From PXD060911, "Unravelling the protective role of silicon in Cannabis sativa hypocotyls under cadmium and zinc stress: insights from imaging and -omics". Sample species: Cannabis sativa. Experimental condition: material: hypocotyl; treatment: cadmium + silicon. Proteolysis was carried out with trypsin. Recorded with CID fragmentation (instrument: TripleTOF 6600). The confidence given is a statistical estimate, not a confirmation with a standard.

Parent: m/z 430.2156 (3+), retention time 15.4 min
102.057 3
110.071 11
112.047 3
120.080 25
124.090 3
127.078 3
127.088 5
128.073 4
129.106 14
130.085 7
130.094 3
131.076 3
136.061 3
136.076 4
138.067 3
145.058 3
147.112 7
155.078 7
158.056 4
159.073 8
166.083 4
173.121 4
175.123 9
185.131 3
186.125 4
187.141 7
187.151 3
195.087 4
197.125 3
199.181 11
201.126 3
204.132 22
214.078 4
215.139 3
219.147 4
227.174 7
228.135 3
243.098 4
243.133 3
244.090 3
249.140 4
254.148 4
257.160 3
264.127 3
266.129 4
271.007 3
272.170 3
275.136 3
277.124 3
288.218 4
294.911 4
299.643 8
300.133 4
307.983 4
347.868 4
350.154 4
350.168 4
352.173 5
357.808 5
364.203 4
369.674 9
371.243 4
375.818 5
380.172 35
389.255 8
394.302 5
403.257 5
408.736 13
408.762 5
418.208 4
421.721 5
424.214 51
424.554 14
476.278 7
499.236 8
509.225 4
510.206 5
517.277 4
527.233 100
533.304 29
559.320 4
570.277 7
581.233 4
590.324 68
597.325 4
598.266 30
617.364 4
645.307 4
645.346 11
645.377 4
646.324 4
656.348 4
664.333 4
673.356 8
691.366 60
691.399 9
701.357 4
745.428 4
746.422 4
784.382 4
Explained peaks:
110.071	Imm-H
120.080	Imm-F
186.125	y3-H2O++
195.087	b2
215.139	internal-TI
264.127	b5++
266.129	b3
299.643	b6++
350.168	b7++
352.173	a4
369.674	b8-H2O++
371.243	y3-H2O
380.172	b4
389.255	y3
424.214	precursor-H2O+++
476.278	y4
509.225	b5-H2O
510.206	b5-NH3
527.233	b5
533.304	y5
570.277	a6
590.324	y6
598.266	b6
673.356	y7-H2O
691.366	y7
Assignment: HGANFATGGSTIR, strong, 90%
Chemical formula: C54H85N19O18 | Precursor mass error: -5.4 ppm | Matched intensity: 57% | Neutral mass: 1287.625 Da